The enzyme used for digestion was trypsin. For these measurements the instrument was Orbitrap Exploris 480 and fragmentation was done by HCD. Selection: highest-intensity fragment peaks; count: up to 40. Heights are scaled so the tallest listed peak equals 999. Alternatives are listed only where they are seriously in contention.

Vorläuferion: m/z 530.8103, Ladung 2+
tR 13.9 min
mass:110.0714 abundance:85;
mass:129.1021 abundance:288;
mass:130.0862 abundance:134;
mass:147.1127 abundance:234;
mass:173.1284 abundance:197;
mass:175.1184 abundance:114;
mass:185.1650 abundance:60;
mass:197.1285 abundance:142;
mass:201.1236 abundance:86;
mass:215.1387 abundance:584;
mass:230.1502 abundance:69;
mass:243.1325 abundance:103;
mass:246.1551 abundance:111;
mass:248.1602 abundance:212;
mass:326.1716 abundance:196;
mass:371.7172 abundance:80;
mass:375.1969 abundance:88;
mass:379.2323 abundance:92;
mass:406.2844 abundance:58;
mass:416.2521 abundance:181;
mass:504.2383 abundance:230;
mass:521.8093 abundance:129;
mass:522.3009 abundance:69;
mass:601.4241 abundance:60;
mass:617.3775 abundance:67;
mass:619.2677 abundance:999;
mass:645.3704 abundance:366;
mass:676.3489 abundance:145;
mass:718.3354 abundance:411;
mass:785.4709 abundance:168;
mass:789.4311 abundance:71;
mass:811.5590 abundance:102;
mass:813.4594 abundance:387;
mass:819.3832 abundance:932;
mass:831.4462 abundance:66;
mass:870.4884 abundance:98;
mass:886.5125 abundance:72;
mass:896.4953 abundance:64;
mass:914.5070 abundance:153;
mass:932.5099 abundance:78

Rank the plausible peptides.
IVRFEPATK
Match confidence: almost certain, 99%

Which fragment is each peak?
y(1)-H2O	129.1021
y(1)-NH3	130.0862
y(1)	147.1127
a(2)	185.1650
y(2)-H2O	230.1502
y(2)	248.1602
b(6) 2+	371.7172
y(4)	416.2521
precursor-H2O 2+	521.8093
precursor-NH3 2+	522.3009
a(5)	617.3775
b(5)	645.3704
a(7)	785.4709
b(7)	813.4594
a(8)	886.5125
b(8)-H2O	896.4953
b(8)	914.5070
Apparently also in the isolation window: EITVDEEAR (2+), giving y(1) 175.1184, b(2) 243.1325, y(2) 246.1551, y(3) 375.1969, y(4) 504.2383, y(5) 619.2677, y(6) 718.3354, y(7) 819.3832